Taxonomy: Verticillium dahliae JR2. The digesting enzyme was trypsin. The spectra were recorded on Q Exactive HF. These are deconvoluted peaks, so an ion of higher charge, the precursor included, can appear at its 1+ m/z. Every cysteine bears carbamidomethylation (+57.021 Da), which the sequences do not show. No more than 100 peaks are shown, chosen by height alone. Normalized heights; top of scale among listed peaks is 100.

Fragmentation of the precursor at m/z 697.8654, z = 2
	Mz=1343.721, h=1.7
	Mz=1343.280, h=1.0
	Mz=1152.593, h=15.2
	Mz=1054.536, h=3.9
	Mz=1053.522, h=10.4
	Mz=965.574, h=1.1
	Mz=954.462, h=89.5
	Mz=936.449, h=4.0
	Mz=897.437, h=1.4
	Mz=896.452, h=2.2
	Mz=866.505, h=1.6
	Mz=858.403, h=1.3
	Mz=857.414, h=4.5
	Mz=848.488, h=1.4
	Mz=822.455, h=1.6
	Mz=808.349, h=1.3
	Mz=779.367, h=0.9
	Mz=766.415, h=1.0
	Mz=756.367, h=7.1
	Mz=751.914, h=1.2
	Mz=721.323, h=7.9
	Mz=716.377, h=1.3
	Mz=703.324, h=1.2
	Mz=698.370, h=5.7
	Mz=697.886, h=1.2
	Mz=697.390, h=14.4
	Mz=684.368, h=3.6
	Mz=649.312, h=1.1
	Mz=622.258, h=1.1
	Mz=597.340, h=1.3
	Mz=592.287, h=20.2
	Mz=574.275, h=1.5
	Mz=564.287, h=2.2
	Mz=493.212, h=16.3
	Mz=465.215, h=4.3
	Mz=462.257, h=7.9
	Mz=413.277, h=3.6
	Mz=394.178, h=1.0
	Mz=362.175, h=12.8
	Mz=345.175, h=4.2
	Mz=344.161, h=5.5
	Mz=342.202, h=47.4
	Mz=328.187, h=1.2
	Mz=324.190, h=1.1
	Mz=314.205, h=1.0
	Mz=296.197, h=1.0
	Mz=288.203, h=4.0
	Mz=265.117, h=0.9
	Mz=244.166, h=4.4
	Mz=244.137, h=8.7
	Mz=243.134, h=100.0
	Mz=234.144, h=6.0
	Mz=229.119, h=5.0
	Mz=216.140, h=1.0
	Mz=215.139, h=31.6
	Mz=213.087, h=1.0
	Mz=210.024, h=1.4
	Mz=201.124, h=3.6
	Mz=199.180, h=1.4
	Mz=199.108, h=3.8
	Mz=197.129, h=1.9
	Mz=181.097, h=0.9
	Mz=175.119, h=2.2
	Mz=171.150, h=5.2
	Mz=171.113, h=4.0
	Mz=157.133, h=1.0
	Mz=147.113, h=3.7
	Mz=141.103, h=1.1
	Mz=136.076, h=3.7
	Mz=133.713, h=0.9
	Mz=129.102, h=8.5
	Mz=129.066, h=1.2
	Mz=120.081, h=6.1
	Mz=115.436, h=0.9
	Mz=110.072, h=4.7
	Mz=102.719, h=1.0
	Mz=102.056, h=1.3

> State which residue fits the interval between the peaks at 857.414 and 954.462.
The observed gap, 97.048, agrees with the residue mass of proline (P), 97.053.

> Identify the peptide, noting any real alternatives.
* IEVVPTYMVESK [99%]

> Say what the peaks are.
147.113 -> y1, 234.144 -> y2, 462.257 -> y4, 756.367 -> y6, 857.414 -> y7, 954.462 -> y8, 1053.522 -> y9, 1152.593 -> y10, 243.134 -> b2, 342.202 -> b3, 129.102 -> y1-H2O, 345.175 -> y3-H2O, 936.449 -> y8-H2O, 324.190 -> b3-H2O, 215.139 -> a2, 314.205 -> a3, 171.113 -> int(PT-CO), 181.097 -> int(PT-H2O), 197.129 -> int(VP), 199.108 -> int(PT), 201.124 -> int(EV-CO), 229.119 -> int(EV), 265.117 -> int(TY), 296.197 -> int(VVP), 328.187 -> int(EVV), 394.178 -> int(YMV), 493.212 -> int(PTYM), 721.323 -> int(PTYMVE), 102.056 -> Imm-E, 136.076 -> Imm-Y, 216.140 -> a2 M+1, 244.137 -> b2 M+1

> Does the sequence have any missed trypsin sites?
No missed cleavages.

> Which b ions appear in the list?
b2 and b3.